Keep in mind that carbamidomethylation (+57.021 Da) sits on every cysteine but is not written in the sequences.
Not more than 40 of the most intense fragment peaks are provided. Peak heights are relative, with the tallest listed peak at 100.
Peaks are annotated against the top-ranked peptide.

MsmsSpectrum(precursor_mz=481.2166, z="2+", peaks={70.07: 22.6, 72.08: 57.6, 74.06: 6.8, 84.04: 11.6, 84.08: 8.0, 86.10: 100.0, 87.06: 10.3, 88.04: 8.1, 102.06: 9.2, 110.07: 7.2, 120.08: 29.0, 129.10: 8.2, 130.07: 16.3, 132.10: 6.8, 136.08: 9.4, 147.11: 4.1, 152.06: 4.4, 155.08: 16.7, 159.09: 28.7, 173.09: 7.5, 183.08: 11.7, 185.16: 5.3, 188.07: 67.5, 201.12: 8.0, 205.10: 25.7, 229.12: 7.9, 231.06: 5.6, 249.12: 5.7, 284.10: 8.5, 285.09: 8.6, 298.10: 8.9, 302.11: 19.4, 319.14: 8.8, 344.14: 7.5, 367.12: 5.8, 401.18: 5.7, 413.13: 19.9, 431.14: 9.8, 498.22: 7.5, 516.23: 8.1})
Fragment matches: y1 (205.10), y2 (319.14), b4 (431.14), y2-NH3 (302.11), y3-NH3 (401.18), b2-H2O (183.08), b3-H2O (298.10), b4-H2O (413.13), a1 (102.06), a2 (173.09), int DI-CO (201.12), int DI (229.12), int DD (231.06), int DDI (344.14), immonium V (72.08), immonium E-H2O (84.04), immonium L/I (86.10), immonium N (87.06), immonium D (88.04), immonium W (159.09)
Rank 1: EADDIVNW
Posterior probability: 0.70
Also possible: none of these, 0.30
Measured neutral mass: 960.419 Da

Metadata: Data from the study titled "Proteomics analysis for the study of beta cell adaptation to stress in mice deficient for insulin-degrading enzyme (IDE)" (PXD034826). Origin (species): Mus musculus. Recorded for this sample: strain: NOD; material: pancreatic islets. The protease used was trypsin. Mass spectrometer used: timsTOF. Fragment m/z values are singly charged equivalents where a charge could be assigned, and as recorded otherwise.